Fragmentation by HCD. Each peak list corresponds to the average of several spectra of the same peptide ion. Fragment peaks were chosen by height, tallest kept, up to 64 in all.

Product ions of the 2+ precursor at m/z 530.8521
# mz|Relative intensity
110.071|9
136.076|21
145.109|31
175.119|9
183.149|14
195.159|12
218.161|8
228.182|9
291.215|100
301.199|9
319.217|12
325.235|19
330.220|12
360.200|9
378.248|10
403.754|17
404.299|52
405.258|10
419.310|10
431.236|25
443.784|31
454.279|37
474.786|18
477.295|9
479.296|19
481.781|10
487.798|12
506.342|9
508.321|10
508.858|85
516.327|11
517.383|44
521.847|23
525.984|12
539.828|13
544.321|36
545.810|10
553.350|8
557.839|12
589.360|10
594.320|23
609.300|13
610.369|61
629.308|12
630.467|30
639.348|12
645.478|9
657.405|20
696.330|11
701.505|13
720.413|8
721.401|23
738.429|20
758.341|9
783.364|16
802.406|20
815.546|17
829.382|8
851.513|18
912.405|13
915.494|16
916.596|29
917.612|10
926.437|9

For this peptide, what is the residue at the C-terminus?
Lysine, symbol K.

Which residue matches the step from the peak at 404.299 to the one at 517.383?
Gap 113.084: leucine or isoleucine (L/I), residue mass 113.084.

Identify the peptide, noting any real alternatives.
(+144.10)-TNALLLK(+144.10)
Assignment confidence: high

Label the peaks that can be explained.
291.215 y1 | 404.299 y2 | 517.383 y3 | 544.321 b4 | 145.109 tag ion | 630.467 y4 | 431.236 b3 | 521.847 prec-H2O²⁺ | 657.405 b5 | 815.546 y6 | 701.505 y5 | 516.327 a4 | 360.200 b2 | 218.161 a1

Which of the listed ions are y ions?
y1, y2, y3, y4, y5 and y6.

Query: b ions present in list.
b2, b3, b4 and b5.